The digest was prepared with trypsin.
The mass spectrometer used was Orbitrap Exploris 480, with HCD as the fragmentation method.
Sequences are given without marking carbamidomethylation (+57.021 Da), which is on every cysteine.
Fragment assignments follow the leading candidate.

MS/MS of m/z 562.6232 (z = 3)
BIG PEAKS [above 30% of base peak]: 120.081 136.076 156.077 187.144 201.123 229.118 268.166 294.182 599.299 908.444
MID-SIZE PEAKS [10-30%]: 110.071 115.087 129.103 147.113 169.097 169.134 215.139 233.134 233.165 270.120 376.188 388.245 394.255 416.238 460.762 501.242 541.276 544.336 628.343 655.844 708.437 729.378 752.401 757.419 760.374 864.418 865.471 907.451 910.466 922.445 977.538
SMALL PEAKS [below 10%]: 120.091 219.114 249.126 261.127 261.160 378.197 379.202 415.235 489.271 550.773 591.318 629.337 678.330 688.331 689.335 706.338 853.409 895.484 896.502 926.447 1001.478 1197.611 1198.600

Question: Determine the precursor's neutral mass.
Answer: By the relation M = (m/z − 1.00728) × 3, M is 1684.848 Da.

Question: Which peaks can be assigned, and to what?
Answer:
120.081 Imm-F
201.123 a2
599.299 y11++
229.118 b2
156.077 y1
110.071 Imm-H
376.188 b3
655.844 y12++
501.242 y9++
729.378 y13++
864.418 y8
233.165 int FL-CO
541.276 y6
270.120 y3
1001.478 y9
1197.611 y11
678.330 y7
261.160 int FL
489.271 b4
550.773 y10++

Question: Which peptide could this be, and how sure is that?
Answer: VEFLPVHWHSALGGH
Probability correct: 99%